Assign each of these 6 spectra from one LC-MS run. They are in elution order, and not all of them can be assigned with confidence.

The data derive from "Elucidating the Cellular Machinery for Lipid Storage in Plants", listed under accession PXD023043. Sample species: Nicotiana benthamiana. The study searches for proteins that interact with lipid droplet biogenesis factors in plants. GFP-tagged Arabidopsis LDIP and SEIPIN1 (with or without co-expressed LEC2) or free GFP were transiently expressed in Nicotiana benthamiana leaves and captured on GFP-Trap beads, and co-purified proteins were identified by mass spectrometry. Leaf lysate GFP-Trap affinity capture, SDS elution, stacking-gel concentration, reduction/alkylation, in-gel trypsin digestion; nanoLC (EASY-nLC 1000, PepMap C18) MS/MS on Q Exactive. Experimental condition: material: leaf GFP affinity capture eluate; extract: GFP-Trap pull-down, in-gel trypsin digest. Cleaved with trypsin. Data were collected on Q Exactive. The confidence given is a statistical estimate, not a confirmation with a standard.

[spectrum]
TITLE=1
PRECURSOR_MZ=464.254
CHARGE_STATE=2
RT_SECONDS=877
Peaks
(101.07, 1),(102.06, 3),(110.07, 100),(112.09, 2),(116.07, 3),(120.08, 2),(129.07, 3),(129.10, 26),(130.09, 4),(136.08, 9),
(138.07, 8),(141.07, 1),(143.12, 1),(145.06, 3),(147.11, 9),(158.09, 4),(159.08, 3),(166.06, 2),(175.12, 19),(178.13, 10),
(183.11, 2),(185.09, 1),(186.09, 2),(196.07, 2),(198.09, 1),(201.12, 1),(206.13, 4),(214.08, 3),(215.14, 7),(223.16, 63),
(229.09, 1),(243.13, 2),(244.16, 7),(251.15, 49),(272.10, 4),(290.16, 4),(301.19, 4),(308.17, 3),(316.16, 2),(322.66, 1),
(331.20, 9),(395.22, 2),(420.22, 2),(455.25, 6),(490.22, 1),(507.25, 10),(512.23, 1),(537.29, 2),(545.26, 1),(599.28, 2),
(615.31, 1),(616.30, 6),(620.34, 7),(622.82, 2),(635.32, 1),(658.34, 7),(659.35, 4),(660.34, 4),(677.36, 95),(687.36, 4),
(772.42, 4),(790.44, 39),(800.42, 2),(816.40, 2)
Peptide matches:
1. HLGISSSAR (0.99)
Monoisotopic mass: 926.4934 Da
Peak labels: 110.07 = immonium H, 112.09 = immonium R-NH3, 141.07 = int. SA-H2O, 158.09 = y1-NH3, 159.08 = int. SA, 175.12 = y1, 183.11 = int. IS-H2O, 201.12 = int. IS, 223.16 = a2, 251.15 = b2, 290.16 = b3-H2O, 308.17 = b3, 316.16 = y3-NH3, 420.22 = y4, 455.25 = parent-H2O++, 507.25 = y5, 620.34 = y6, 659.35 = y7-H2O, 660.34 = y7-NH3, 677.36 = y7, 790.44 = y8

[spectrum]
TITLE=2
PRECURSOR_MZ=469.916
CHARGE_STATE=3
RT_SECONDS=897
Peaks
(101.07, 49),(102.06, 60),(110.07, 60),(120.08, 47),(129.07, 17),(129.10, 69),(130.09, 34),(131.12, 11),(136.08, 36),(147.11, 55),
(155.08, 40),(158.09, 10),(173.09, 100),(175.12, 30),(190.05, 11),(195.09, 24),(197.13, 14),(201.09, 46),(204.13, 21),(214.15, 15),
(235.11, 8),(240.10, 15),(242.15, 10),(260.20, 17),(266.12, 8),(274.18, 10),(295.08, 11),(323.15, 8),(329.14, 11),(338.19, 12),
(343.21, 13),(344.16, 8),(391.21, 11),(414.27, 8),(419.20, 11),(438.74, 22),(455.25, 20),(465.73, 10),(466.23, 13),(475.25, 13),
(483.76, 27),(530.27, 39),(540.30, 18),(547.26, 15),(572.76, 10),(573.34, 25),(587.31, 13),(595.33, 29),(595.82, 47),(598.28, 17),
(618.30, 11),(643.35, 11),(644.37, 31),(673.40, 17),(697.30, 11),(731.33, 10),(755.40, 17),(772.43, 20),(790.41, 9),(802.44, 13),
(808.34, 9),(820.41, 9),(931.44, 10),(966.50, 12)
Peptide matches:
1. AEQLGHQAGQQIK (0.99)
Monoisotopic mass: 1406.7266 Da
Peak labels: 101.07 = immonium Q, 102.06 = immonium E, 110.07 = immonium H, 129.10 = y1-H2O, 130.09 = y1-NH3, 147.11 = y1, 173.09 = a2, 201.09 = b2, 260.20 = y2, 323.15 = int. GHQ, 329.14 = b3, 455.25 = y8++, 475.25 = y9-NH3++, 483.76 = y9++, 540.30 = y10++, 573.34 = y5, 595.82 = y11-NH3++, 618.30 = b6-H2O, 644.37 = y6, 755.40 = y7-NH3, 772.43 = y7, 966.50 = y9

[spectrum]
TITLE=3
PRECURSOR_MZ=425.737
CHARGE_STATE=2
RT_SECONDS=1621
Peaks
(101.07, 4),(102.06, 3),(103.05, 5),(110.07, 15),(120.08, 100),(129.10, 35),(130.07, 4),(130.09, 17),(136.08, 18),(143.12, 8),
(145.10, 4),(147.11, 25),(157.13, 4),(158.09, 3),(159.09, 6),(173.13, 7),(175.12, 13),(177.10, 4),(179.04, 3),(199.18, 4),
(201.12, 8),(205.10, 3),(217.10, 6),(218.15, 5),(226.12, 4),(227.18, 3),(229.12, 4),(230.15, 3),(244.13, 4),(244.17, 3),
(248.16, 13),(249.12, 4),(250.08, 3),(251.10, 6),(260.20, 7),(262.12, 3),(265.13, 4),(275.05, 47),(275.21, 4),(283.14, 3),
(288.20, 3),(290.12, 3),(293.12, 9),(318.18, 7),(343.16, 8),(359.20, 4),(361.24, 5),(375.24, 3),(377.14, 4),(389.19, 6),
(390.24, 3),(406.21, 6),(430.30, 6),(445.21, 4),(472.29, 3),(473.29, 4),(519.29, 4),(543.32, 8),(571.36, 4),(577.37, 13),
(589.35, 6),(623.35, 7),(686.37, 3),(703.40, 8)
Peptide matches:
1. FNDLITK (0.50)
2. FNDLLTK (0.50)
Peak labels (first sequence): 120.08 = immonium F, 129.10 = y1-H2O, 130.09 = y1-NH3, 147.11 = y1, 230.15 = y2-H2O, 248.16 = y2, 262.12 = b2, 343.16 = int. NDL, 361.24 = y3, 377.14 = b3, 589.35 = y5, 686.37 = y6-NH3, 703.40 = y6

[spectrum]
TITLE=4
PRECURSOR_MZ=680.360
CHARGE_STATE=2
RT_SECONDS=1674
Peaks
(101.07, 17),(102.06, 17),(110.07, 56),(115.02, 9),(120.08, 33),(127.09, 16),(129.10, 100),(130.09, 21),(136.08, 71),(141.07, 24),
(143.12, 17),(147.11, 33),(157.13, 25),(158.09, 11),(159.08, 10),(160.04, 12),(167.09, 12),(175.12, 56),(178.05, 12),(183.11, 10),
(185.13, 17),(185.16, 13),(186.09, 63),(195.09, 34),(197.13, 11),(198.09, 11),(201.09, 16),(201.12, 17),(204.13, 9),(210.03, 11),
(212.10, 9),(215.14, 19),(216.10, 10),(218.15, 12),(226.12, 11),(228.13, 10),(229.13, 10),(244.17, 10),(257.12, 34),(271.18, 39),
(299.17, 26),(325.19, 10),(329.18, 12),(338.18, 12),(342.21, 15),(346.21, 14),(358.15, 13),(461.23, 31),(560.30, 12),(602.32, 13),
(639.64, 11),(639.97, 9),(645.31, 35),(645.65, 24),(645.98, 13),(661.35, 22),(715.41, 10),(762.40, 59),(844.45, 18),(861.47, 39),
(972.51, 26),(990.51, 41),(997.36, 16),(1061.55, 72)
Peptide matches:
1. GGAIAEVTTVDQAK (0.99)
Monoisotopic mass: 1358.7042 Da
Peak labels: 101.07 = immonium Q, 102.06 = immonium E, 129.10 = y1-H2O, 130.09 = y1-NH3, 147.11 = y1, 158.09 = a3, 186.09 = b3, 201.12 = y2-NH3, 218.15 = y2, 271.18 = a4, 299.17 = b4, 329.18 = y3-NH3, 346.21 = y3, 461.23 = y4, 560.30 = y5, 661.35 = y6, 762.40 = y7, 861.47 = y8, 990.51 = y9, 1061.55 = y10

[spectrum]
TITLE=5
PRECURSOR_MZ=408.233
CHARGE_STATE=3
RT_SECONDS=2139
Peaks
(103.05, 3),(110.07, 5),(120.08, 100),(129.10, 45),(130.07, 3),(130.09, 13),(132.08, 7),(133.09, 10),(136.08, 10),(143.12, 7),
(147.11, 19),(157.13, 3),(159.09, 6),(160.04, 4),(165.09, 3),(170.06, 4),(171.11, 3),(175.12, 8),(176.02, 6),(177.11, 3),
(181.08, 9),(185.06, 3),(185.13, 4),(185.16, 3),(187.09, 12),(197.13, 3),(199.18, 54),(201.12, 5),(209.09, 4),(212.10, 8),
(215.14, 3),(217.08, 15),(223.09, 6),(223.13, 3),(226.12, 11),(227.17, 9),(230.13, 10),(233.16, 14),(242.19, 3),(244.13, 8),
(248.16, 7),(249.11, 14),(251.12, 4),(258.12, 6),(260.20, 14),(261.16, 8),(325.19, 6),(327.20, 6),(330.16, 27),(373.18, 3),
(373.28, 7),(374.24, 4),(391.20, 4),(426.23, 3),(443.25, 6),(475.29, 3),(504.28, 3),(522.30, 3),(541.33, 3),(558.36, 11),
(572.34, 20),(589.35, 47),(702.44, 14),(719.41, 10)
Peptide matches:
1. FLDKFPNITK (0.99)
Monoisotopic mass: 1221.6758 Da
Peak labels: 120.08 = immonium F, 129.10 = y1-H2O, 130.09 = y1-NH3, 147.11 = y1, 233.16 = a2, 244.13 = b4-NH3++, 248.16 = y2, 261.16 = b2, 325.19 = int. PNI, 391.20 = int. DKF, 426.23 = int. PNIT, 475.29 = y4, 504.28 = b4, 572.34 = y5, 719.41 = y6

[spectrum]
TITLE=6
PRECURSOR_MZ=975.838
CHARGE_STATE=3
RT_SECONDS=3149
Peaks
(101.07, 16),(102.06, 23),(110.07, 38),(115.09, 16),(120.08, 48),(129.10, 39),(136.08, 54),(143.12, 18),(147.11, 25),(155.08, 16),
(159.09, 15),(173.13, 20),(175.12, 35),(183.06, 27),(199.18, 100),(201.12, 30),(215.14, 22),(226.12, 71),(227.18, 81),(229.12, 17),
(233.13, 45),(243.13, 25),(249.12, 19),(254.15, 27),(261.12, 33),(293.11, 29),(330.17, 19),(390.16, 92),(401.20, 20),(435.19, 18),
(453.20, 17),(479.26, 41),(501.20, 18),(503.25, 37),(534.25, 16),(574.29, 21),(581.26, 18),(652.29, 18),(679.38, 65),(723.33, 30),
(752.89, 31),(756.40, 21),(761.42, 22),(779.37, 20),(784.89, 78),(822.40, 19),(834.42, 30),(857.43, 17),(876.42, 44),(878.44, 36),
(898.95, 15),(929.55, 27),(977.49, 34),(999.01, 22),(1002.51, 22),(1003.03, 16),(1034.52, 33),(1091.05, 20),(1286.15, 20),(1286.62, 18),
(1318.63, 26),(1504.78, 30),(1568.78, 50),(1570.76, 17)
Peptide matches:
1. LLEPYEIATVEVPEEHM(ox)GSVVELLGR (0.90)
Monoisotopic mass: 2924.4841 Da
Peak labels: 102.06 = immonium E, 110.07 = immonium H, 136.08 = immonium Y, 175.12 = y1, 199.18 = a2, 227.18 = b2, 330.17 = int. TVE, 390.16 = int. EPY, 401.20 = int. ATVE, 503.25 = int. LEPY, 574.29 = int. PYEIA, 752.89 = y14-CH4SO++, 784.89 = y14++, 834.42 = y15++, 857.43 = y23+++, 898.95 = y16++, 929.55 = y9, 999.01 = y18++, 1034.52 = y19++, 1091.05 = y20++, 1504.78 = y14-CH4SO, 1568.78 = y14